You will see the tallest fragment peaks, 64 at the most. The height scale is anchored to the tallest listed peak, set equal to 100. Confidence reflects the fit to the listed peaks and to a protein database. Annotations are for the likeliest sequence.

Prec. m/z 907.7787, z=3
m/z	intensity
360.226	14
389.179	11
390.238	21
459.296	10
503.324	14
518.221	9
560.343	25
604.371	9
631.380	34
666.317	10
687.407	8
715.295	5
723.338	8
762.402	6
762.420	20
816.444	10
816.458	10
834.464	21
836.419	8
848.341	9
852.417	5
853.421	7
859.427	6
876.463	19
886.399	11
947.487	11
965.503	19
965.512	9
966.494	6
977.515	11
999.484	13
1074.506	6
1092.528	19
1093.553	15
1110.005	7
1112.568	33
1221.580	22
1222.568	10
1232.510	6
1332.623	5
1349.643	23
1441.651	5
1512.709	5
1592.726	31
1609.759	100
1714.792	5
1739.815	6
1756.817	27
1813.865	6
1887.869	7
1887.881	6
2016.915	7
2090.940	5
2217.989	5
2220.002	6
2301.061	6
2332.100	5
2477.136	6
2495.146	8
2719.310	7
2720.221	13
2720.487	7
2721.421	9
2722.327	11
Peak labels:
360.226  y3
459.296  y4
560.343  y5
631.380  y6
762.420  y7
876.463  y8
977.515  y9
1092.528  y10
1221.580  y11
1349.643  y12
1512.709  y13
1609.759  y14
1756.817  y15
1887.869  y16
2016.915  y17
1110.005  y19^2+
2332.100  y20
2495.146  y21
390.238  b3
503.324  b4
604.371  b5
834.464  b7
965.503  b8
1112.568  b9
2090.940  b17
859.427  y8-NH3
1332.623  y12-NH3
666.317  y12-H2O^2+
1592.726  y14-NH3
1739.815  y15-NH3
2477.136  y21-H2O
687.407  b6-H2O
816.444  b7-H2O
947.487  b8-H2O
Interpretation: ILYITTEMFPYQEDTNMATVVNK (confidence 99%)
Modifications: none; Molecular formula: C122H189N27O39S2; Monoisotopic mass: 2720.3077 Da; Precursor error: +2.4 ppm; Intensity explained: 70%; From protein: starch synthase (D1631_15570, A0A3M7LAJ4); Precursor neutral mass: 2720.314 Da; Residues whose order the peaks leave open: V21-K23

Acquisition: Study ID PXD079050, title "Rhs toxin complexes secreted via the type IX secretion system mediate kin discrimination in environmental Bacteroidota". Species: Chryseobacterium nematophagum. The sample: material: culture supernatant (secreted proteins); time: overnight culture; extract: TCA precipitation. Peptides were produced with trypsin as the protease. Measured on timsTOF HT.